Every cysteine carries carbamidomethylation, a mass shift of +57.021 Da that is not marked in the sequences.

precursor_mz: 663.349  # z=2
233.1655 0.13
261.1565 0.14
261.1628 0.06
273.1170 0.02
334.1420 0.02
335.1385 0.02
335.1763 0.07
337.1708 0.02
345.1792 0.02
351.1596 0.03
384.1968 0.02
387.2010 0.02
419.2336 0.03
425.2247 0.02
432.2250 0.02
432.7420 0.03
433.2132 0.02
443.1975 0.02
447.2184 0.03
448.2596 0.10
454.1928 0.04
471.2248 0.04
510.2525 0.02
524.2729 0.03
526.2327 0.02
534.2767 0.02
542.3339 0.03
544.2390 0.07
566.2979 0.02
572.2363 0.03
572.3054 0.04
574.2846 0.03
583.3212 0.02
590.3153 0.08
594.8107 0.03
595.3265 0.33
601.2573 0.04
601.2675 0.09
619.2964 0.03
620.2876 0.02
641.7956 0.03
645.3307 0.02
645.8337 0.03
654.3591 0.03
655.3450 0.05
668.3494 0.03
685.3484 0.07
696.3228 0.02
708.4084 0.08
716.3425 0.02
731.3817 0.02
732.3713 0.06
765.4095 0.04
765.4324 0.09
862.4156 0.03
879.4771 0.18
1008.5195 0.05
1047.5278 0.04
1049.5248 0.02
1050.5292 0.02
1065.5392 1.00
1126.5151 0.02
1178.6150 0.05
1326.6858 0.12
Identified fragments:
335.18,y3+
448.26,y4+
595.33,y5+
708.41,y6+
765.43,y7+
879.48,y8+
1008.52,y9+
1065.54,y10+
1178.62,y11+
261.16,b2+
447.22,b4+
731.38,b7+
1047.53,y10-H2O+
524.27,y10-H2O++
544.24,b5-NH3+
601.26,b6-NH3+
233.17,a2+
432.23,internal NGIF
Best match: FIGENGIFIGMK
Estimated confidence: 99%
PTMs: none
Theoretical neutral mass: 1324.6849 Da
Share of listed intensity explained: 59%
Cleavages seen: 9 of 11
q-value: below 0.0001
Species: Brucella abortus
Neutral mass: 1324.683 Da

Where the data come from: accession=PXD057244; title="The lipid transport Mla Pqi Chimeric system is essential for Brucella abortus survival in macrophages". Species sampled: Brucella abortus. Sample details: material: cell lysate; extract: Strep-tag affinity pull-down of MpcA (MagStrep XT beads). Protein digestion was performed with trypsin. Instrument = timsTOF Pro.